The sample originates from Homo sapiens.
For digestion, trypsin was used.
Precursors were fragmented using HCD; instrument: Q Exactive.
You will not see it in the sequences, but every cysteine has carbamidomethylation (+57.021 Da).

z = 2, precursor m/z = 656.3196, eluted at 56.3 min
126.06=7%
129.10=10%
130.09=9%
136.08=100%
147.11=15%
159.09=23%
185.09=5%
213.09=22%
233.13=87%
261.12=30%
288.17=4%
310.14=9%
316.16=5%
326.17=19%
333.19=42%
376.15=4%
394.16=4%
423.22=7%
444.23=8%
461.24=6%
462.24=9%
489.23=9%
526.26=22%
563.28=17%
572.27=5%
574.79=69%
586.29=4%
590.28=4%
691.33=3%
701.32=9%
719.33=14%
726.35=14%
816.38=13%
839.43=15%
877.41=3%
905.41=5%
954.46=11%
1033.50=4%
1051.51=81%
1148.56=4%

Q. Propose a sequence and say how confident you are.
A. YPPDIYTEWK (0.99)

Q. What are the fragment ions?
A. y1 (147.11); y2 (333.19); y3 (462.24); y4 (563.28); y5 (726.35); y6 (839.43); y7 (954.46); y8 (1051.51); y8^2 (526.26); y9 (1148.56); y9^2 (574.79); b2 (261.12); b5 (586.29); y1-H2O (129.10); y1-NH3 (130.09); y2-NH3 (316.16); y3-H2O (444.23); y8-H2O (1033.50); a2 (233.13); internal PD-CO (185.09); internal PD (213.09); internal PPD (310.14); internal PDI (326.17); internal YTE-H2O (376.15); internal YTE (394.16); internal PPDI (423.22); internal PDIY (489.23); internal PDIYT (590.28); internal PDIYTE (719.33); imm. Y (136.08); imm. W (159.09)

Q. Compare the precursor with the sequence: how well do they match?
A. Calculated m/z: 656.3164; error: +4.8 ppm.

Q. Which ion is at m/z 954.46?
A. The peak at m/z 954.46 is the ion y7, which here means the last 7 residues (DIYTEWK), charge 1+.

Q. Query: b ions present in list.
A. b2 and b5.